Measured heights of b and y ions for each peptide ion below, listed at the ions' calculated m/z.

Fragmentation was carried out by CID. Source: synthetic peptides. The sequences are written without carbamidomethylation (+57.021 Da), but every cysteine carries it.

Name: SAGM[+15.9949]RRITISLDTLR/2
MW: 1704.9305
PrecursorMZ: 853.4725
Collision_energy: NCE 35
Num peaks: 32
288.203 2 y2+
363.133 1 b4+
389.251 100 y3+
409.243 3 y7++
445.237 1 b8++
504.278 6 y4+
516.308 2 y9++
519.234 3 b5+
545.295 6 b10++
594.359 5 y10++
617.362 6 y5+
659.351 46 b12++
672.410 26 y11++
675.336 7 b6+
704.394 16 y6+
745.927 18 y12++
766.417 97 b14++
774.438 12 y13++
788.420 28 b7+
817.478 23 y7+
918.525 7 y8+
1002.551 5 b9+
1031.609 10 y9+
1089.583 2 b10+
1187.711 13 y10+
1202.667 8 b11+
1317.694 58 b12+
1343.812 1 y11+
1418.742 3 b13+
1490.847 9 y12+
1531.826 17 b14+
1618.906 1 y14+

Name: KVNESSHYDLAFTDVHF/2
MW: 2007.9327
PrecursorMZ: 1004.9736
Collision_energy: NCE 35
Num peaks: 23
303.145 53 y2+
342.214 2 b3+
402.214 70 y3+
471.256 14 b4+
473.225 2 b8++
475.243 3 y8++
517.241 24 y4+
558.288 7 b5+
587.280 1 b10++
614.288 5 y10++
618.288 47 y5+
622.799 11 b11++
645.320 14 b6+
682.817 8 y11++
696.333 12 b12++
726.333 9 y12++
765.357 99 y6+
769.849 6 y13++
782.379 45 b7+
834.370 7 y14++
836.394 76 y7+
945.442 54 b8+
949.478 100 y8+

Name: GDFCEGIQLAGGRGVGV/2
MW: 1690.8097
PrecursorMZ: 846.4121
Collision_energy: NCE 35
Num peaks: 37
274.176 1 y3+
320.124 1 b3+
331.198 3 y4+
393.235 1 y9++
457.264 1 y10++
480.155 2 b4+
487.299 4 y5+
542.317 1 y12++
544.320 12 y6+
601.342 59 y7+
609.197 5 b5+
666.219 3 b6+
672.379 35 y8+
681.317 4 b13++
686.854 6 y14++
709.828 5 b14++
759.362 100 b15++
760.388 11 y15++
779.303 26 b7+
785.463 24 y9+
787.873 19 b16++
817.901 4 y16++
907.361 9 b8+
913.521 35 y10+
1020.445 16 b9+
1026.605 4 y11+
1083.627 16 y12+
1091.483 32 b10+
1148.504 6 b11+
1205.526 3 b12+
1212.670 6 y13+
1361.627 12 b13+
1372.700 1 y14+
1418.648 2 b14+
1517.717 1 b15+
1519.769 1 y15+
1574.738 1 b16+

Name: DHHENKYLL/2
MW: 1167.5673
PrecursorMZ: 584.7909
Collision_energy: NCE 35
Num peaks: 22
245.186 4 y2+
253.093 17 b2+
260.101 1 b4++
317.122 1 b5++
381.170 2 b6++
390.152 3 b3+
390.219 3 y6++
408.249 1 y3+
458.748 11 y7++
462.702 7 b7++
519.195 100 b4+
519.244 100 b8++
527.277 46 y8++
536.344 4 y4+
633.238 2 b5+
650.387 4 y5+
761.333 7 b6+
779.430 5 y6+
916.489 20 y7+
924.396 3 b7+
1037.480 1 b8+
1053.548 1 y8+

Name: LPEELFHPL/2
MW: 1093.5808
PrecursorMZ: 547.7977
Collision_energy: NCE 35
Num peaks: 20
211.144 3 b2+
229.155 14 y2+
257.145 1 y4++
313.687 1 y5++
340.187 3 b3+
366.214 4 y3+
433.724 3 b7++
442.729 1 y7++
469.229 5 b4+
482.250 6 b8++
491.256 100 y8++
513.282 8 y4+
582.313 3 b5+
626.366 5 y5+
729.382 2 b6+
755.409 6 y6+
866.441 18 b7+
884.451 12 y7+
963.493 1 b8+
981.504 4 y8+

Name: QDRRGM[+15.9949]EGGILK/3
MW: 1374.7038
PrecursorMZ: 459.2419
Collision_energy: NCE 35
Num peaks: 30
147.113 9 y1+
187.144 1 y3++
244.093 6 b2+
244.166 6 y5++
260.197 4 y2+
278.651 1 b4++
307.162 1 b5++
308.687 1 y6++
373.281 1 y3+
380.680 2 b6++
382.205 1 y7++
400.194 1 b3+
430.302 1 y4+
445.201 2 b7++
473.712 1 b8++
487.324 3 y5+
502.222 12 b9++
556.295 1 b4+
558.764 43 b10++
566.816 25 y10++
615.306 100 b11++
616.366 17 y6+
624.330 13 y11++
760.352 1 b6+
763.402 1 y7+
820.423 1 y8+
889.394 1 b7+
976.524 1 y9+
1003.437 1 b9+
1116.521 1 b10+

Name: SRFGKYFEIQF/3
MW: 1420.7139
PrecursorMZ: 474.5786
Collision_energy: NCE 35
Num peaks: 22
166.086 61 y1+
196.108 1 b3++
244.140 3 b2+
288.666 3 b5++
294.145 7 y2+
370.198 1 b6++
391.209 6 b3+
407.229 3 y3+
443.732 19 b7++
448.230 2 b4+
508.253 35 b8++
516.263 1 y8++
536.271 2 y4+
564.795 100 b9++
576.325 2 b5+
683.340 1 y5+
739.389 1 b6+
846.403 1 y6+
886.457 1 b7+
1015.500 1 b8+
1031.520 1 y8+
1128.584 1 b9+

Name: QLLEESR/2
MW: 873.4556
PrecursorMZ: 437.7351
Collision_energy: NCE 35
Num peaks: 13
175.119 8 y1+
242.150 13 b2+
260.622 1 y4++
262.151 58 y2+
317.164 58 y5++
355.234 6 b3+
391.194 100 y3+
484.277 3 b4+
520.236 90 y4+
613.319 8 b5+
633.320 45 y5+
700.351 2 b6+
746.404 3 y6+

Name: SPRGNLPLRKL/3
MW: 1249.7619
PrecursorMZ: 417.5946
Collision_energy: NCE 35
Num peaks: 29
132.102 2 y1+
185.092 1 b2+
208.653 1 y3++
256.632 6 b5++
260.197 1 y2+
265.195 1 y4++
313.174 8 b6++
313.721 89 y5++
341.193 1 b3+
361.701 8 b7++
370.263 6 y6++
398.215 2 b4+
416.298 1 y3+
418.243 1 b8++
427.285 1 y7++
455.795 1 y8++
496.293 7 b9++
512.258 35 b5+
529.382 21 y4+
533.846 2 y9++
560.341 19 b10++
582.372 4 y10++
625.342 35 b6+
626.435 100 y5+
722.394 1 b7+
739.519 1 y6+
835.478 1 b8+
853.562 1 y7+
910.583 1 y8+

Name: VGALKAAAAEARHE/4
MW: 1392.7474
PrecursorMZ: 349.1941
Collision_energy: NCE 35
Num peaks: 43
143.063 1 y2++
147.745 1 y3+++
148.060 1 y1+
157.097 1 b2+
171.424 1 y4+++
214.438 1 y5+++
221.114 1 y3++
228.134 1 b3+
235.160 1 b5++
238.117 1 y6+++
256.632 9 y4++
261.796 1 y7+++
270.679 6 b6++
285.119 1 y2+
285.475 1 y8+++
306.197 1 b7++
309.154 2 y9+++
321.154 1 y5++
341.716 1 b8++
356.672 1 y6++
370.552 1 b12+++
377.235 1 b9++
389.547 3 y11+++
392.191 3 y7++
413.226 20 y12+++
416.239 1 b13+++
427.709 2 y8++
432.234 100 y13+++
441.756 1 b10++
463.228 2 y9++
469.313 1 b5+
512.258 1 y4+
527.275 1 y10++
540.350 1 b6+
555.325 1 b12++
611.388 1 b7+
619.336 1 y12++
623.854 1 b13++
641.300 1 y5+
682.425 1 b8+
712.337 1 y6+
753.462 1 b9+
783.374 1 y7+

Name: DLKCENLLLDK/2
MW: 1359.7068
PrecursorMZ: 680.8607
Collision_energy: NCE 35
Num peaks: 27
229.118 1 b2+
262.140 9 y2+
323.647 1 b5++
357.213 2 b3+
358.221 1 y6++
375.224 10 y3+
380.668 1 b6++
488.308 8 y4+
493.752 1 b8++
502.758 1 y8++
517.244 8 b4+
550.294 1 b9++
566.805 68 y9++
601.392 4 y5+
607.808 1 b10++
623.347 100 y10++
646.286 4 b5+
715.435 10 y6+
760.329 2 b6+
844.477 17 y7+
873.413 4 b7+
986.498 10 b8+
1004.508 69 y8+
1099.582 9 b9+
1132.603 6 y9+
1214.609 9 b10+
1245.687 1 y10+

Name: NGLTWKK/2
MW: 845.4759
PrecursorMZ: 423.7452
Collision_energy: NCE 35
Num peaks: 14
147.113 13 y1+
172.072 16 b2+
275.208 5 y2+
281.671 1 y4++
285.156 40 b3+
338.213 6 y5++
366.724 41 y6++
386.203 9 b4+
461.287 17 y3+
562.335 100 y4+
572.283 4 b5+
675.419 21 y5+
700.378 6 b6+
732.440 14 y6+